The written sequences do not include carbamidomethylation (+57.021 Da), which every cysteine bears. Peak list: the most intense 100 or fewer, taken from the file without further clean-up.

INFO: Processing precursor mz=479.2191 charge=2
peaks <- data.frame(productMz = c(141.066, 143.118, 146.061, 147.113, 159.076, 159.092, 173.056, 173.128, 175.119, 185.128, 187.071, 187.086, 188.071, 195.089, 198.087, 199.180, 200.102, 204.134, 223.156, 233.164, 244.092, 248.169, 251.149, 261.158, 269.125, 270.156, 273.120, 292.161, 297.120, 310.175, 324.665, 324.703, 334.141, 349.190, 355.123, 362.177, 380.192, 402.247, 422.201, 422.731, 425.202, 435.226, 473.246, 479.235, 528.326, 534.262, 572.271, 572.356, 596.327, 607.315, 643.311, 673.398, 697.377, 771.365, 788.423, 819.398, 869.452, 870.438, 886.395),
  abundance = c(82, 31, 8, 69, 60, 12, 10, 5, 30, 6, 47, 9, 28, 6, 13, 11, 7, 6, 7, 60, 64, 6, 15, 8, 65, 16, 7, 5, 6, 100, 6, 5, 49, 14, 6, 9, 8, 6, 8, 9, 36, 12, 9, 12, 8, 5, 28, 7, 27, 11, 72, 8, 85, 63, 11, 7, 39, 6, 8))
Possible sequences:
1) ADGAAFDYK	very strong
Modifications: none; Molecular formula: C43H60N10O15; Monoisotopic mass: 956.4240 Da; Error: -0.3 ppm; Bonds covered: 8 of 8; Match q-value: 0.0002; From protein: Endo/exonuclease/phosphatase domain-containing protein (CELE_T08B6.4, O44527); Residues: 109-117; Organism: Caenorhabditis elegans; Precursor neutral mass: 956.424 Da; Residues whose order the peaks leave open: none
Fragment assignments: 147.11 is y1, 159.08 is a2, 173.06 is internal DG, 187.07 is b2, 200.10 is internal GAA, 244.09 is b3, 297.12 is b4-H2O, 310.18 is y2, 334.14 is internal AFD, 425.20 is y3, 572.27 is y4, 643.31 is y5, 771.37 is y7, 886.40 is y8

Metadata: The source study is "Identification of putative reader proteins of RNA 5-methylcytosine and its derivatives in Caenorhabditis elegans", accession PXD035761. The sample was sourced from Caenorhabditis elegans. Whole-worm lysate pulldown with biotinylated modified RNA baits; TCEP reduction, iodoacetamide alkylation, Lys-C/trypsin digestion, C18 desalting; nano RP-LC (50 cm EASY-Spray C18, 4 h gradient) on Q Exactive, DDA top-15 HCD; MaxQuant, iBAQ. Recorded for this sample: material: whole worm lysate, RNA bait pulldown; time: gravid adult; medium: NGM plates with E. coli HB101. The sample was digested using trypsin. Acquisition was done on Q Exactive. Processing: isotope clusters collapsed and converted to charge 1; other peaks left as measured.